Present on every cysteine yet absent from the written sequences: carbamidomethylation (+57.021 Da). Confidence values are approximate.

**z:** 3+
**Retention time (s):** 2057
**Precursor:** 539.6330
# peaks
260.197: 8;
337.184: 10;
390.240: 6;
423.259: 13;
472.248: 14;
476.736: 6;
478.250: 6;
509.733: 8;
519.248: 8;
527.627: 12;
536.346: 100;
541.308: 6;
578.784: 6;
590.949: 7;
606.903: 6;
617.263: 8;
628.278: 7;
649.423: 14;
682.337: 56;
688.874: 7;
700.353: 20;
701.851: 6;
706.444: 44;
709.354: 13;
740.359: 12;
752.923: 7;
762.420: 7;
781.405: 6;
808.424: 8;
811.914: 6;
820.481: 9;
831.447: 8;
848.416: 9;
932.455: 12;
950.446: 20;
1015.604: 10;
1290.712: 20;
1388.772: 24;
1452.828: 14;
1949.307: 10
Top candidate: EVVKEDPNGILYLK
Certainty: 99%
Mods: none; Error: -3.1 ppm; Share of listed intensity explained: 54%; Cleavages seen: 8 of 13; Species: Flavobacterium johnsoniae; Measured neutral mass: 1615.877 Da
Fragment matches: 536.346 (y4), 682.337 (b6-18), 706.444 (y6), 1388.772 (y12), 700.353 (b6), 950.446 (b9-18), 649.423 (y5), 423.259 (y3), 820.481 (y7), 260.197 (y2), 390.240 (internal-ILY)

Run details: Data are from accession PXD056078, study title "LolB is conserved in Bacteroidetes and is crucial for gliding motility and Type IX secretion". The specimen is from Flavobacterium johnsoniae. Digest: trypsin. The peptides were measured on timsTOF Pro.